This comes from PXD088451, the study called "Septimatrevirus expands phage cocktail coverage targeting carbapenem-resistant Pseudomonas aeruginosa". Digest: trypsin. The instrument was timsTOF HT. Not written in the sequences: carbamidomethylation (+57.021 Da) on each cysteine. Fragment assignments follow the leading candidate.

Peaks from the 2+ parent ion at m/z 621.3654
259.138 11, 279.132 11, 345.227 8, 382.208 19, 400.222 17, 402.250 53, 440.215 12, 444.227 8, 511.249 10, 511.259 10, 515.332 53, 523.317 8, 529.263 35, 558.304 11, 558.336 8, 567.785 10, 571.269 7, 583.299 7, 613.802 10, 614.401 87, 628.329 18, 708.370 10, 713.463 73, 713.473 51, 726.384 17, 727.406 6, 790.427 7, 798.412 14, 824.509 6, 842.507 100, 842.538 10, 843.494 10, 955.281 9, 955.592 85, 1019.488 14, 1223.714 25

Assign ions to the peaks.
345.227 (y3), 402.250 (y4), 515.332 (y5), 614.401 (y6), 713.463 (y7), 842.507 (y8), 955.592 (y9), 400.222 (b5), 529.263 (b6), 628.329 (b7), 727.406 (b8), 824.509 (y8-H2O), 382.208 (b5-H2O), 511.249 (b6-H2O)

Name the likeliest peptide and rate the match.
ASGALEVVLGGIR (prob. 99%)

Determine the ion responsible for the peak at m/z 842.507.
m/z 842.507 corresponds to y8, i.e. the last 8 residues (EVVLGGIR), charge 1+.